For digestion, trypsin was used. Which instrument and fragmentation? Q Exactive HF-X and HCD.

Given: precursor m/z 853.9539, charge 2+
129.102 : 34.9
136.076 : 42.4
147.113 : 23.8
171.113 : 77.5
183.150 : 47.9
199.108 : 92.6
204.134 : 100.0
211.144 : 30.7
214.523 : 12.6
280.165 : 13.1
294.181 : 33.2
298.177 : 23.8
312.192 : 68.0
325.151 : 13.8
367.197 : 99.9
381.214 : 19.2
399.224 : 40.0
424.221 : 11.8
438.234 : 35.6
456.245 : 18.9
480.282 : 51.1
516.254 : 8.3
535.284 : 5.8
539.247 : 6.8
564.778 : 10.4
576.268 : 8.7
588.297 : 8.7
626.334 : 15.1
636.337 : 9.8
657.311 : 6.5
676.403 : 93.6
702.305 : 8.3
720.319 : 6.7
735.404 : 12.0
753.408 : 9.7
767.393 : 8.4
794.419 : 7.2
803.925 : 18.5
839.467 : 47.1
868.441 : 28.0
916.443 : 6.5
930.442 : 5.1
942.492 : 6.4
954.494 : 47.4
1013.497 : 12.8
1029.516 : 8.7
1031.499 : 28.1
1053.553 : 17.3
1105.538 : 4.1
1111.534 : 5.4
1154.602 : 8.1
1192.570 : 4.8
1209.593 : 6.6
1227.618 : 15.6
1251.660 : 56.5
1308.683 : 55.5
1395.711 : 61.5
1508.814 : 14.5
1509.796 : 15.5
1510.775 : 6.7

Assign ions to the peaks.
y1 (147.11), y2 (204.13), y3 (367.20), y4 (480.28), y6 (676.40), y7 (839.47), y8 (954.49), y9 (1053.55), y10 (1154.60), y11 (1251.66), y11++ (626.33), y12 (1308.68), y13 (1395.71), b2 (199.11), b3 (312.19), b4 (399.22), b5 (456.25), b8 (753.41), b9 (868.44), b10 (1031.50), b12 (1227.62), y1-H2O (129.10), y15-H2O++ (794.42), b3-H2O (294.18), b4-H2O (381.21), b5-H2O (438.23), b6-H2O (535.28), b7-H2O (636.34), b8-H2O (735.40), b10-H2O (1013.50), a2 (171.11), int. PL-CO (183.15), int. PL (211.14), int. PLS-H2O (280.17), int. PLS (298.18), int. PTVDY (576.27), Imm-Y (136.08)

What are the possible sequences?
- TPLSGPTVDYPVLYGK (0.98)